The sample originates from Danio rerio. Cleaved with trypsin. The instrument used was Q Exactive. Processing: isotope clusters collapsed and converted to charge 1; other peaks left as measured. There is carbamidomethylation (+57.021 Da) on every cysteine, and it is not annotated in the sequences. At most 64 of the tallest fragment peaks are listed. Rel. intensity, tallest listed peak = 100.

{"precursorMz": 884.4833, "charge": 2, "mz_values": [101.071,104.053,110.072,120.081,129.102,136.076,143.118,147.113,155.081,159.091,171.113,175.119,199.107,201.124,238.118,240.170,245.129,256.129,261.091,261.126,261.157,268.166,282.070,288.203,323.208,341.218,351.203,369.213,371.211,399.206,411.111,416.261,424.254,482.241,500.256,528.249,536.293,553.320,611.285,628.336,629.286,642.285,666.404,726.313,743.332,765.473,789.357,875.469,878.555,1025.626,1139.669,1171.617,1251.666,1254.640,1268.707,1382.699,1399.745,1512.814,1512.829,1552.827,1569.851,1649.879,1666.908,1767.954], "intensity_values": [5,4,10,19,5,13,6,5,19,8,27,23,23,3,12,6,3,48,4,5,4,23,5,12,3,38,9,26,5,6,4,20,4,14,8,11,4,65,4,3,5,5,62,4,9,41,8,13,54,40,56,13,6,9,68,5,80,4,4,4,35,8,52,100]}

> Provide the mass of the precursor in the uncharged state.
Multiplying (m/z − 1.00728) by 2 gives a neutral mass of 1766.952 Da.

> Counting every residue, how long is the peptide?
15 residues long.

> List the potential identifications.
TPGLMENFLVIHQLR
Confidence: 99%
Not ruled out: none in contention

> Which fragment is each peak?
imm Q = 101.07, imm M = 104.05, imm H = 110.07, imm F = 120.08, PG internal = 155.08, a_2 = 171.11, y_1 = 175.12, b_2 = 199.11, b_3-H2O = 238.12, b_3 = 256.13, ME internal = 261.09, PGL internal = 268.17, y_2 = 288.20, a_4 = 341.22, b_4-H2O = 351.20, b_4 = 369.21, PGLM internal = 399.21, y_3 = 416.26, b_5-H2O = 482.24, b_5 = 500.26, PGLME internal = 528.25, y_4-NH3 = 536.29, y_4 = 553.32, b_6-H2O = 611.29, y_5 = 666.40, b_7-NH3 = 726.31, b_7 = 743.33, y_6 = 765.47, prec-H2O++ = 875.47, y_7 = 878.56, y_8 = 1025.63, y_9 = 1139.67, y_10 = 1268.71, y_11 = 1399.75, y_12 = 1512.83, y_13-NH3 = 1552.83, y_13 = 1569.85, y_14-NH3 = 1649.88, y_14 = 1666.91, prec = 1767.95

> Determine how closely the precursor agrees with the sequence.
Computed m/z 884.4824, giving +1.1 ppm error.

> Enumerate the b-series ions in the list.
b2, b3, b4, b5 and b7.